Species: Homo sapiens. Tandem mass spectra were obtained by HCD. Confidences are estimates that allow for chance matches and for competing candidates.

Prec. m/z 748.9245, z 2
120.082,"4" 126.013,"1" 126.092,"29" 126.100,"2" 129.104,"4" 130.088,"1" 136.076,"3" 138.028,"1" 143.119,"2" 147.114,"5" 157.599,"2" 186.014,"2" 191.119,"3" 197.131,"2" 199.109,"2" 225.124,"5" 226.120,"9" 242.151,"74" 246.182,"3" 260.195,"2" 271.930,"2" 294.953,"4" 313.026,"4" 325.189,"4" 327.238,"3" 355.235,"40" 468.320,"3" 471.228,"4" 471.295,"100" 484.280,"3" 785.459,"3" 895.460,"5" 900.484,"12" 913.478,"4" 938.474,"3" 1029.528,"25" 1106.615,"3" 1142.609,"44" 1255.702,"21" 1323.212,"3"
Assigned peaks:
mz,ion
147.114,y1 +K
246.182,y2 +V
471.295,y4 +PQ
785.459,y7 +NSI
900.484,y8 +D
1029.528,y9 +E
1142.609,y10 +L
1255.702,y11 +I
242.151,b2 +(ac)-AK
355.235,b3 +I
468.320,b4 +L
913.478,b8
129.104,y1-H2O
130.088,y1-NH3
225.124,b2-NH3
895.460,b8-H2O
327.238,a3
226.120,int. PQ
325.189,int. PQV
Candidates, best first:
  (ac)-AKILEDNSIPQVK - 98%
Modifications: acetylation on the N-terminus; Order not fixed by the main ion series: A1-K2, N7-S8, P10-Q11